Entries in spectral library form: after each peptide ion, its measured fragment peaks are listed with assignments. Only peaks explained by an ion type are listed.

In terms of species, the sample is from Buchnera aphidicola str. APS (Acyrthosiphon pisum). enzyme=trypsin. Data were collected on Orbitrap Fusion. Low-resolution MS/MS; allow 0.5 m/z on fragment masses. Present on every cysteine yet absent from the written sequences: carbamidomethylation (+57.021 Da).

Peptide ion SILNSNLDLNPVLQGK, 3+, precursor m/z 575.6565
129.14	20	y1-H2O
173.11	100	a2
187.21	10	y2-NH3
201.09	71	b2
314.23	15	b3
315.27	27	y3-NH3 or b6 2+
321.27	27	y6 2+
332.30	16	y3
429.25	13	b8 2+
445.35	27	y4
544.41	16	y5
641.47	72	y6
642.44	21	y6 iso1
724.41	13	b7-H2O
755.44	12	y7
Estimated probability: 99%